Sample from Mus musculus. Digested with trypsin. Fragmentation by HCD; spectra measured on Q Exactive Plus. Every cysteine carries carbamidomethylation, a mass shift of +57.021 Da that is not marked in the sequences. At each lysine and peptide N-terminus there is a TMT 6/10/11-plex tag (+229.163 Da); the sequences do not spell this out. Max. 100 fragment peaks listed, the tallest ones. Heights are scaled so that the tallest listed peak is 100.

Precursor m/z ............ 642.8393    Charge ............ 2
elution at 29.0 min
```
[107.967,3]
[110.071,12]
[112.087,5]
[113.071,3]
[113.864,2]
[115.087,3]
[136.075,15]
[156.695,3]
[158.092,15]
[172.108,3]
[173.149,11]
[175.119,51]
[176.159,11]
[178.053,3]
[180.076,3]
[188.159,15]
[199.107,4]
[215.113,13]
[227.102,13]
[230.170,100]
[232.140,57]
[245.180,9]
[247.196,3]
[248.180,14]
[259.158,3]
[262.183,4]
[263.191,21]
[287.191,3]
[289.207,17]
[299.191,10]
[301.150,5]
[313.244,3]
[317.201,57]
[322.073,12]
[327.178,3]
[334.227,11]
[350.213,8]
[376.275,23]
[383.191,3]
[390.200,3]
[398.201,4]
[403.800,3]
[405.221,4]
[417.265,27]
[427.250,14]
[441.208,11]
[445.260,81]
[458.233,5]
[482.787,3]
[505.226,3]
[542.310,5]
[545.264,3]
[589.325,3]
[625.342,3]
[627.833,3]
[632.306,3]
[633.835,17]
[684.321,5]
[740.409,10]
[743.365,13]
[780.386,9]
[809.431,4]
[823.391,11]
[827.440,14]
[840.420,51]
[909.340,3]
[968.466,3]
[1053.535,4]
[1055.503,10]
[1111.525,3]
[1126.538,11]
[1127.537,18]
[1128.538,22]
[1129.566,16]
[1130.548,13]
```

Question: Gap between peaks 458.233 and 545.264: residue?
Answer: For a gap of 87.031, the match is serine (S), with residue mass 87.032.

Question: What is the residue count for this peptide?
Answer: Number of residues: 10.

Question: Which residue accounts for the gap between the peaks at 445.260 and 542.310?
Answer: With a residue mass of 97.053, proline (P) matches the gap of 97.050.

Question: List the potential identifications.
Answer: SQPPTSPEGR
P(correct): 99%
Competing matches: none

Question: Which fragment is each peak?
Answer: [(175.119, "y1"), (232.140, "y2"), (458.233, "y4"), (545.264, "y5"), (743.365, "y7"), (840.420, "y8"), (968.466, "y9"), (317.201, "b1"), (445.260, "b2"), (542.310, "b3"), (740.409, "b5"), (827.440, "b6"), (1053.535, "b8"), (158.092, "y1-NH3"), (215.113, "y2-NH3"), (441.208, "y4-NH3"), (823.391, "y8-NH3"), (427.250, "b2-H2O"), (809.431, "b6-H2O"), (289.207, "a1"), (417.265, "a2"), (633.835, "p-H2O++"), (199.107, "internal PT"), (227.102, "internal PE"), (383.191, "internal PPTS"), (112.087, "immonium R-NH3"), (230.170, "tag ion")]

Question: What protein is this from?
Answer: Utrophin (Utrn, E9Q6R7), residues 1400 to 1409.

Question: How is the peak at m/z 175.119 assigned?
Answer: The peak at m/z 175.119 comes from y1, that is, the last residue (R), charge 1+.

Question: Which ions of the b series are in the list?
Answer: b1, b2, b3, b5, b6 and b8.